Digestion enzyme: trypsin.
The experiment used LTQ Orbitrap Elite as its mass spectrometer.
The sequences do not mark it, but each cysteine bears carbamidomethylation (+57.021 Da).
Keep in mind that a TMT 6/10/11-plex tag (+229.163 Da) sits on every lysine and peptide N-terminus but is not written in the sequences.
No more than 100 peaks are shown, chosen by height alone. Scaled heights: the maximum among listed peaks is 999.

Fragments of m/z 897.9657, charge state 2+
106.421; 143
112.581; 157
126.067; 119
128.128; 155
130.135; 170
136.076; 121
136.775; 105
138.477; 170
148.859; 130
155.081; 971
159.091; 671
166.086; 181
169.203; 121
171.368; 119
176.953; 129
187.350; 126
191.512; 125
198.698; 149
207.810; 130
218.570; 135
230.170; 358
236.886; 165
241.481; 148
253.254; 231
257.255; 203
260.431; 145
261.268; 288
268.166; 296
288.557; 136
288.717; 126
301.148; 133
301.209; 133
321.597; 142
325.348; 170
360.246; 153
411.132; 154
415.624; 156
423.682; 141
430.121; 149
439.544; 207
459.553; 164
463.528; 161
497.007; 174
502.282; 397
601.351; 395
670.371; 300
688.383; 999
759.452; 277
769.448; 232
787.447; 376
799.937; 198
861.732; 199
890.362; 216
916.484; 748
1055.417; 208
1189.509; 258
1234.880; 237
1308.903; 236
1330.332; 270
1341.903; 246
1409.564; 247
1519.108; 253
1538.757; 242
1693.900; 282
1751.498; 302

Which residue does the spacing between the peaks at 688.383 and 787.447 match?
The match is valine (V): gap 99.064, residue mass 99.068.

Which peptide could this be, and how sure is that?
1. ASNVSVEPYWPGLF (99%)

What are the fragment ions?
128.13: reporter | 130.14: reporter | 136.08: imm Y | 159.09: imm W | 166.09: y1 | 230.17: intact tag | 268.17: PGL internal | 301.15: SNV internal | 301.21: b1 | 360.25: a2 | 502.28: b3 | 601.35: b4 | 670.37: b5-H2O | 688.38: b5 | 759.45: a6 | 769.45: b6-H2O | 787.45: b6

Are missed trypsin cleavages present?
No missed sites.

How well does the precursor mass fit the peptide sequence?
-1.3 ppm, based on a calculated m/z of 897.9668.

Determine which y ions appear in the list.
y1.